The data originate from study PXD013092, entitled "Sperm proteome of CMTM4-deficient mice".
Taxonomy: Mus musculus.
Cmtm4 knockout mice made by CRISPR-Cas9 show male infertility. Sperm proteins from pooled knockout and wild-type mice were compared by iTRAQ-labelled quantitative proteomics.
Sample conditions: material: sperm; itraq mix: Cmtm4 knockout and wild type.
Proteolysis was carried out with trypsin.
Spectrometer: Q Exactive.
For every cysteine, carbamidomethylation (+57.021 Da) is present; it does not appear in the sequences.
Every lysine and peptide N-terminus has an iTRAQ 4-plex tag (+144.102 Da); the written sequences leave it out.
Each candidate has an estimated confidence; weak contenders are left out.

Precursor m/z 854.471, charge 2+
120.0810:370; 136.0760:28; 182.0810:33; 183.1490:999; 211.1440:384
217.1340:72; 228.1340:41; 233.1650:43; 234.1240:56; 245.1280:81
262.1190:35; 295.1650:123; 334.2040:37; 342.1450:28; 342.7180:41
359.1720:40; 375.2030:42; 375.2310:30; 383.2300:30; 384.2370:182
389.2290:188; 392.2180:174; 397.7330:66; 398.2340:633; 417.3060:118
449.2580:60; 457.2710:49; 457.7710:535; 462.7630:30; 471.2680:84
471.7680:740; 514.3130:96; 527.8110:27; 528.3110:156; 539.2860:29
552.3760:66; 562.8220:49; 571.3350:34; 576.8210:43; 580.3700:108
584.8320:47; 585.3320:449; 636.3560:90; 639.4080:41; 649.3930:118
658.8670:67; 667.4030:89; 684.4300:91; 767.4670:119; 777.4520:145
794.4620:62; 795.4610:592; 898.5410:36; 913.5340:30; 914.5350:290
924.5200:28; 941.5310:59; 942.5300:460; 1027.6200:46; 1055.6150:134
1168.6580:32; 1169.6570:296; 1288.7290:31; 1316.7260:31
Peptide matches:
- KYSQFINFPIY: 0.99
PTMs: only the fixed ones
Elemental formula: C79[13C]6H122N16[15N]2O19
Monoisotopic mass: 1706.9276 Da
Intensity explained: 72%
Bonds covered: 10 of 10
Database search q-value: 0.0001
Termini: one end was not made by the enzyme
Explained peaks: immonium F at 120.0810, immonium Y at 136.0760, y1 at 182.0810, int. PI-CO at 183.1490, int. PI at 211.1440, int. FP-CO at 217.1340, int. IN at 228.1340, int. NF-CO at 234.1240, int. FP at 245.1280, int. NF at 262.1190, y2 at 295.1650, int. NFP at 359.1720, int. FIN at 375.2030, y3 at 392.2180, b1 at 417.3060, b5-H2O^2+ at 462.7630, b5^2+ at 471.7680, b6^2+ at 528.3110, y4 at 539.2860, a2 at 552.3760, b7-NH3^2+ at 576.8210, b2 at 580.3700, b7^2+ at 585.3320, a3 at 639.4080, b3-H2O at 649.3930, b8^2+ at 658.8670, b3 at 667.4030, a4 at 767.4670, b4-H2O at 777.4520, b4 at 795.4610, a5 at 914.5350, b5-H2O at 924.5200, b5 at 942.5300, a6 at 1027.6200, b6 at 1055.6150, b7 at 1169.6570, a8 at 1288.7290, b8 at 1316.7260